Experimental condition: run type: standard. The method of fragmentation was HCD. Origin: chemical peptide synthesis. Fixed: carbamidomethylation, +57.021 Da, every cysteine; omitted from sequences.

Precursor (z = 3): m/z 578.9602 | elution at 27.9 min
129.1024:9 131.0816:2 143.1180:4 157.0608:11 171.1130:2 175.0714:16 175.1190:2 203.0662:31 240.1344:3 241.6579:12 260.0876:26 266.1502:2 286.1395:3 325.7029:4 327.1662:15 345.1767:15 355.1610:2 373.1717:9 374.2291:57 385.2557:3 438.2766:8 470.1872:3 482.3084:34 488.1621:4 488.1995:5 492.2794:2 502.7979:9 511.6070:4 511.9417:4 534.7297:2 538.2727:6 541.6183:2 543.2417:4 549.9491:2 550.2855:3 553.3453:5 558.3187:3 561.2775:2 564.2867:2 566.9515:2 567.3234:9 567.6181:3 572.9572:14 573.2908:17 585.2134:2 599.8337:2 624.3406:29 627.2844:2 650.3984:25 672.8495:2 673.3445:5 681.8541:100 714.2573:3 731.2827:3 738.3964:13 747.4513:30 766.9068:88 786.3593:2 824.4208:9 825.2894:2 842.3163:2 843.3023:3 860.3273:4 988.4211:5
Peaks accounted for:
y1+ +R	175.12
y3+ +PL	385.26
y4+ +P	482.31
y4++	241.66
y5+ +A	553.35
y6+ +P	650.40
y6++	325.70
y7+ +P	747.45
y7++	374.23
y8++ +K	438.28
y9++ +E	502.80
y10++ +E	567.32
y11++ +N	624.34
y12++ +D	681.85
y13++ +L	738.40
y14++ +G	766.91
y14+++	511.61
y15++ +D	824.42
y15+++	549.95
b2+ +SD	203.07
b3+ +G	260.09
b4+ +L	373.17
b5+ +D	488.20
b7+ +NE	731.28
b8+ +E	860.33
b9+ +K	988.42
b10++ +P	543.24
b12++ +PA	627.28
y10-H2O++	558.32
y12-H2O++	672.85
y12-NH3++	673.34
b4-H2O+	355.16
b5-H2O+	470.19
b6-NH3+	585.21
b7-NH3+	714.26
b8-H2O+	842.32
b8-NH3+	843.30
b10-NH3++	534.73
a2+	175.07
a4+	345.18
prec-H2O+++	572.96
int. GL-CO	143.12
int. GL	171.11
int. PPA	266.15
int. DGL	286.14
int. DNEE	488.16
y14+++ isotope	511.94
y15+++ isotope	550.29
prec-H2O+++ isotope	573.29
Proposed peptides: {"SDGLDNEEKPPAPPLR": "secure, 99%"}
Modified residues: none | Formula: C74H119N21O27 | Monoisotopic mass: 1733.8584 Da | Error: +0.2 ppm | Explained intensity: 91% | Backbone bonds with an ion: 14 of 15